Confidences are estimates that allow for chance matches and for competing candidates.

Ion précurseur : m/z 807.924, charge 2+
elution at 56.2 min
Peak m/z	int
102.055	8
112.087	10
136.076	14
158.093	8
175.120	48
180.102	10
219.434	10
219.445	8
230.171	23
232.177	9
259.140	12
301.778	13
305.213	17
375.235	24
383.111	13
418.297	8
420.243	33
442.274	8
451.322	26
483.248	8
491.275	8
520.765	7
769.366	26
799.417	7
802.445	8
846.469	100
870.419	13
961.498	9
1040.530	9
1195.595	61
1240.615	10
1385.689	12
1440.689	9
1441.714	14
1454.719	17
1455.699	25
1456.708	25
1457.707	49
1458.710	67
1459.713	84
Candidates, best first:
* (+304.21)-DAYDTLGAEVTR (confidence 90%)
Formula: C63[13C]7H112N16[15N]2O25 | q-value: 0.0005 | Observed mass: 1613.833 Da
Peak identities: 102.055 (Imm-E); 112.087 (Imm-R-NH3); 136.076 (Imm-Y); 158.093 (y1-NH3); 175.120 (y1); 259.140 (y2-NH3); 305.213 (cleaved tag); 375.235 (y3); 420.243 (b1); 491.275 (b2); 769.366 (b4); 799.417 (parent-NH3^2); 846.469 (y8); 870.419 (b5); 961.498 (y9); 1040.530 (b7); 1195.595 (y11); 1240.615 (b9)

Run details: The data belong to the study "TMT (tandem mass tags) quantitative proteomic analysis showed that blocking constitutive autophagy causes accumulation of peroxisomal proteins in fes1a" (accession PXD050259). The sample analysed here came from Arabidopsis thaliana. Conditions of this sample: material: seedlings; medium: MS solid medium. Enzyme: trypsin. Instrument: Q Exactive HF; fragmentation: HCD.